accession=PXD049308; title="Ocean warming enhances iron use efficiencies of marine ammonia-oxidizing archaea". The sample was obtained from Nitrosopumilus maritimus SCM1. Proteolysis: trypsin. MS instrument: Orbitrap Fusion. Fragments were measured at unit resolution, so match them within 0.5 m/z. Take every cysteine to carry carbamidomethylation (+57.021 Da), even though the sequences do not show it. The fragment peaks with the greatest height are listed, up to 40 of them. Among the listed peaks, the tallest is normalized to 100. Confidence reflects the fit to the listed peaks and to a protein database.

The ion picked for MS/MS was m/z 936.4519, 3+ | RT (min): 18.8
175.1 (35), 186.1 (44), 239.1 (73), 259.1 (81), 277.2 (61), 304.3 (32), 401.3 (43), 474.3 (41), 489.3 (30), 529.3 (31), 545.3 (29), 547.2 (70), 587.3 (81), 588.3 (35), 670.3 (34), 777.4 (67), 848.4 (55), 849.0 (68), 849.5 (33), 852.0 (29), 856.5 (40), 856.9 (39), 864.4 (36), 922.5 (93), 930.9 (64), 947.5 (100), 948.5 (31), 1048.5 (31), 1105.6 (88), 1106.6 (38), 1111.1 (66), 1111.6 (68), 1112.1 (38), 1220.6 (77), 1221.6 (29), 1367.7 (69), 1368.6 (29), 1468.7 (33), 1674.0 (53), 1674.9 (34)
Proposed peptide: TEKDIPAKDVNGATFDGTGLTEQDER
Reliability: 0.90
Chemical formula: C117H187N33O47
Intensity explained: 50%
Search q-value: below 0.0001
Protein: 4Fe-4S ferredoxin iron-sulfur binding domain protein (Nmar_0239, A9A307)
Residues: 92-117
Order taken from the database: T1-D4, P6-A13, G19-L20, T21-E22, Q23-D24
What each peak is: 175.1 [y1], 304.3 [y2], 474.3 [b4], 547.2 [y4], 587.3 [b5], 588.3 [b5 isotope], 670.3 [b13^2+], 777.4 [y6], 852.0 [b16^2+], 947.5 [y8], 948.5 [y8 isotope], 1048.5 [y9], 1105.6 [y10], 1106.6 [y10 isotope], 1111.1 [y21^2+], 1220.6 [y11], 1221.6 [y11 isotope], 1367.7 [y12], 1368.6 [y12 isotope], 1468.7 [y13]